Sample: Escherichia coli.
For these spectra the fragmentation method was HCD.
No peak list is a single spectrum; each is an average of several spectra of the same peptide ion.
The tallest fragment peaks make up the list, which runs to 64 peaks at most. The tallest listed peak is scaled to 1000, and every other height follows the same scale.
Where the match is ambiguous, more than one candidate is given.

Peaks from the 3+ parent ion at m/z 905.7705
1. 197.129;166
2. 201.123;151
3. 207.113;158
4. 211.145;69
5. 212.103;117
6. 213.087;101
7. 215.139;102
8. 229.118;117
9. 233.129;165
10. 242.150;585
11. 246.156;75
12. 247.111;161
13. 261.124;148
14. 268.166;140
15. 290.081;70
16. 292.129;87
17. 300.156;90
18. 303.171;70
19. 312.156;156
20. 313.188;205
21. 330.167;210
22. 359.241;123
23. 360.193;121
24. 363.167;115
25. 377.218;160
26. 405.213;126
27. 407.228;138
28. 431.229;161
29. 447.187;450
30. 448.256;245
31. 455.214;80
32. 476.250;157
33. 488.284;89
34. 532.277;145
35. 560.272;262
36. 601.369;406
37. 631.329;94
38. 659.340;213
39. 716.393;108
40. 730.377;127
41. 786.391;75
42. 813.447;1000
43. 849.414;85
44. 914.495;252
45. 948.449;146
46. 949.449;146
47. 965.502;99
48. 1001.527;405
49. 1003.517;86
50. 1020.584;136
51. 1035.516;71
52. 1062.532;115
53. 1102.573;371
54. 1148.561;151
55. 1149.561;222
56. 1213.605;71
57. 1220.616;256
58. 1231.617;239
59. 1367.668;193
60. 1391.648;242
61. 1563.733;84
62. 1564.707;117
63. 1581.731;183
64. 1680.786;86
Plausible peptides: {"GLAYAPYADLVW(+3.99)C(+57.02)ETSTPDLELAR": 0.99}
Monoisotopic mass: 2714.2898 Da
Backbone bonds with an ion: 16 of 23
Protein match: Isocitrate lyase (aceA, P0A9G6)
Order not fixed by the main ion series: G1-A3, P6-L10, A23-R24
Peaks accounted for: 246.16 (y2), 359.24 (y3), 488.28 (y4), 601.37 (y5), 716.39 (y6), 813.45 (y7), 407.23 (y7^2), 914.50 (y8), 1001.53 (y9), 1102.57 (y10), 1231.62 (y11), 1391.65 (y12), 1581.73 (y13), 1680.79 (y14), 242.15 (b3), 405.21 (b4), 476.25 (b5), 1035.52 (b10), 1213.61 (y11-18), 1564.71 (y13-17), 377.22 (a4), 448.26 (a5), 201.12 (int. DL-28), 213.09 (int. PD), 229.12 (int. DL), 233.13 (int. PY-28), 261.12 (int. PY), 290.08 (int. C(+57.02)E), 300.16 (int. ADL), 447.19 (int. PYAD), 455.21 (int. PDLE), 560.27 (int. PYADL), 659.34 (int. PYADLV)